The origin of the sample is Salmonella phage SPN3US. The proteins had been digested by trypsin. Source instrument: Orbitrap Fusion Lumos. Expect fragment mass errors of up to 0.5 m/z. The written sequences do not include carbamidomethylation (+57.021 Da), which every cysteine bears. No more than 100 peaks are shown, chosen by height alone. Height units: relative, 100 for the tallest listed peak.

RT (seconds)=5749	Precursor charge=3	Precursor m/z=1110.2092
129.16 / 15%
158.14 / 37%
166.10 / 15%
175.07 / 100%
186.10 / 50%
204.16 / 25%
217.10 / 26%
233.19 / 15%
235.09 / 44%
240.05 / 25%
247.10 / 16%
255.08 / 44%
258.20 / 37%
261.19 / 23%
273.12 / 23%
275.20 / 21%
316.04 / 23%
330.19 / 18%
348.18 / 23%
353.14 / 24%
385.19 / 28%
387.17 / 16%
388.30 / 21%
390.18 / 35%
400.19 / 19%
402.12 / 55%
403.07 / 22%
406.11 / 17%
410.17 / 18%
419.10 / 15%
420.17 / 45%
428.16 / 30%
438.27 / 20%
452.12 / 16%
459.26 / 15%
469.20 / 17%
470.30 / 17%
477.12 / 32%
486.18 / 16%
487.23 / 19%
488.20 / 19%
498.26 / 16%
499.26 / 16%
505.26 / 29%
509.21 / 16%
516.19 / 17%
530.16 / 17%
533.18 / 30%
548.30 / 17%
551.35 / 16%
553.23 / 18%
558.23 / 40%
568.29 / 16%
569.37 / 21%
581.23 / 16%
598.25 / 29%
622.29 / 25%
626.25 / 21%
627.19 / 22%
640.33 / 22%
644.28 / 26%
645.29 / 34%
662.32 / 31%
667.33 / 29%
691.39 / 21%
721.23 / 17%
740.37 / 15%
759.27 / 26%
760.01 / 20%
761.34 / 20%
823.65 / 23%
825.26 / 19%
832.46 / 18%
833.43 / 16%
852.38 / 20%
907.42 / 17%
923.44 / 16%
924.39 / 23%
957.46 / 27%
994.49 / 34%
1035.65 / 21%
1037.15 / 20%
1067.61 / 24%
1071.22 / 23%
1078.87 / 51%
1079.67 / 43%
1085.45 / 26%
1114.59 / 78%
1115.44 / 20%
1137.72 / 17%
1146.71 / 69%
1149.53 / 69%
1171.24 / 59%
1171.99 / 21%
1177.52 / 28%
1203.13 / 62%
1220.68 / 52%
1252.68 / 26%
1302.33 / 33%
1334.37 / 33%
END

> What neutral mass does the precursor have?
3327.606 Da, which is the difference m/z − 1.00728 multiplied by 3.

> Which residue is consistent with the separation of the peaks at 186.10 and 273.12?
The gap is 87.02, which matches serine (S), residue mass 87.03.

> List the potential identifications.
{"NASM(+15.99)LEYVIASM(+15.99)QNVQALRPFLEQCIDR": "99%"}

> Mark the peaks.
- y1+, 175.07
- y19++, 1146.71
- y20++, 1203.13
- b4-H2O+, 402.12
- b2+, 186.10
- b4+, 420.17
- b3-H2O+, 255.08
- a2+, 158.14
- b6-NH3+, 645.29
- y16++, 994.49
- y22++, 1334.37
- b6+, 662.32
- b5+, 533.18
- y10++, 667.33
- a5+, 505.26
- y9+ or b11-H2O+, 1177.52
- y3-H2O+, 385.19
- b6-H2O+, 644.28
- y21++, 1252.68
- y17++ or b19-H2O++, 1067.61
- b8+, 924.39
- y13++, 823.65
- b3+, 273.12
- y5+, 691.39
- b7+, 825.26
- b8-NH3+, 907.42
- b5-NH3+, 516.19

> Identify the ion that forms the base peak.
At m/z 175.07: y1+, corresponding to the last residue (R), charge 1+.

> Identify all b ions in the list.
b2, b3, b4, b5, b6, b7 and b8.

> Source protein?
Putative virion structural protein 5 (SPN3US_0051, G5DEE4), residues 80 to 107.

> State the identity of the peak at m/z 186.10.
m/z 186.10 = b2+; the first 2 residues (NA), charge 1+.